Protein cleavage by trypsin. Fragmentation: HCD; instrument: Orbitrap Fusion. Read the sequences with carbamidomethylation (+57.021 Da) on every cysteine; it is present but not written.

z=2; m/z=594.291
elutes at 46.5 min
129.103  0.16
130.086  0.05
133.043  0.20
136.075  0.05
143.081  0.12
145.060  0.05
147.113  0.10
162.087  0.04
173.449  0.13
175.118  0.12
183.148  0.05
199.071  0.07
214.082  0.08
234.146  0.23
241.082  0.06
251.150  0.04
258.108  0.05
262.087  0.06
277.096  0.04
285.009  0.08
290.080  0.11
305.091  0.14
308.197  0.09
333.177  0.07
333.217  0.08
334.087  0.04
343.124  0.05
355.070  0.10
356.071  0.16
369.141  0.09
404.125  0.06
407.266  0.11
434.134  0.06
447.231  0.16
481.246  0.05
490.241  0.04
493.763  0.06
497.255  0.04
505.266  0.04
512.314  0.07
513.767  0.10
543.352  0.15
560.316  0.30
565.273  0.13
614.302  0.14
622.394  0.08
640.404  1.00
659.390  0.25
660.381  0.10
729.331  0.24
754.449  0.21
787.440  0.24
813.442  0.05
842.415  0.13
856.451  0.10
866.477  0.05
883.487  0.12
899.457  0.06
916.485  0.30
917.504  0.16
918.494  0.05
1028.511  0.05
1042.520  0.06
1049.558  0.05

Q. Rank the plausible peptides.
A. SGCENPPIVSK (near certain)

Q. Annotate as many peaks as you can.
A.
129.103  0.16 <y1-H2O>
130.086  0.05 <y1-NH3>
133.043  0.20 <C(cam) immonium>
136.075  0.05 <n/a>
143.081  0.12 <n/a>
145.060  0.05 <b2>
147.113  0.10 <y1>
162.087  0.04 <n/a>
173.449  0.13 <n/a>
175.118  0.12 <n/a>
183.148  0.05 <n/a>
199.071  0.07 <n/a>
214.082  0.08 <n/a>
234.146  0.23 <y2>
241.082  0.06 <n/a>
251.150  0.04 <n/a>
258.108  0.05 <n/a>
262.087  0.06 <n/a>
277.096  0.04 <a3>
285.009  0.08 <n/a>
290.080  0.11 <n/a>
305.091  0.14 <b3>
308.197  0.09 <internal-PPI>
333.177  0.07 <n/a>
333.217  0.08 <y3>
334.087  0.04 <n/a>
343.124  0.05 <n/a>
355.070  0.10 <n/a>
356.071  0.16 <n/a>
369.141  0.09 <n/a>
404.125  0.06 <internal-CEN>
407.266  0.11 <internal-PPIV>
434.134  0.06 <b4>
447.231  0.16 <n/a>
481.246  0.05 <n/a>
490.241  0.04 <n/a>
493.763  0.06 <n/a>
497.255  0.04 <n/a>
505.266  0.04 <n/a>
512.314  0.07 <n/a>
513.767  0.10 <n/a>
543.352  0.15 <y5>
560.316  0.30 <n/a>
565.273  0.13 <n/a>
614.302  0.14 <n/a>
622.394  0.08 <y6-H2O>
640.404  1.00 <y6>
659.390  0.25 <n/a>
660.381  0.10 <n/a>
729.331  0.24 <n/a>
754.449  0.21 <y7>
787.440  0.24 <n/a>
813.442  0.05 <n/a>
842.415  0.13 <n/a>
856.451  0.10 <n/a>
866.477  0.05 <y8-NH3>
883.487  0.12 <y8>
899.457  0.06 <n/a>
916.485  0.30 <n/a>
917.504  0.16 <n/a>
918.494  0.05 <n/a>
1028.511  0.05 <n/a>
1042.520  0.06 <n/a>
1049.558  0.05 <n/a>

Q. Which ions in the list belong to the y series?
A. y1, y2, y3, y5, y6, y7 and y8.

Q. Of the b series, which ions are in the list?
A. b2, b3 and b4.

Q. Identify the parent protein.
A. TOX high mobility group box family member 4 (TOX4, O94842), residues 575 to 585.

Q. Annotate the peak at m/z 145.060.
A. It is b2 at m/z 145.060: the first 2 residues (SG), charge 1+.